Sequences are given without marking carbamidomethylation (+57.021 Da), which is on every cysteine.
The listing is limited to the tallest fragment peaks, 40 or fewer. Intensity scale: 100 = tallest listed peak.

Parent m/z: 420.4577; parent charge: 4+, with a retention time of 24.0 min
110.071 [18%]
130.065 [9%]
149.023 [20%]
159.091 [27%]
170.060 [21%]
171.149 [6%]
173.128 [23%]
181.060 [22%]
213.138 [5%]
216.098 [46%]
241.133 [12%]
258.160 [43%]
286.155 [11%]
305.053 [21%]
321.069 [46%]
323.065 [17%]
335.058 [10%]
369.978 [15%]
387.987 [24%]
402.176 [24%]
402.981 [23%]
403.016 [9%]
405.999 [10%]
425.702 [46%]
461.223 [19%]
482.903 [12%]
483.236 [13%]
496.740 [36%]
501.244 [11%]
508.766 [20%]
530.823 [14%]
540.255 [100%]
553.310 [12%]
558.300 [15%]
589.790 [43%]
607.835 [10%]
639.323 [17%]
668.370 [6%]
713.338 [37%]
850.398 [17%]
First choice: SQWVVSAAHCYKSR (99%)
Modifications: only the fixed ones
Chemical formula: C73H111N23O21S
Error: -1.7 ppm
Bonds covered: 9 of 13
Source protein: Trypsin (P00761)
Residues: 40-53
Taxon: Sus scrofa
Specificity: one end was not made by the enzyme
Residues the ladder does not order: S1-Q2, Y11-R14
What each peak is:
110.071  imm H
159.091  imm W
216.098  b2
258.160  internal WV-CO
286.155  internal WV
402.176  b3
425.702  y6++
461.223  y7++
483.236  b4-H2O
496.740  y8++
501.244  b4
540.255  y9++
553.310  y4
589.790  y10++
639.323  y11++
713.338  y5
850.398  y6

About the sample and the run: Digestion enzyme: trypsin. The fragmentation method was HCD, and the measurements were made on Orbitrap Fusion Lumos.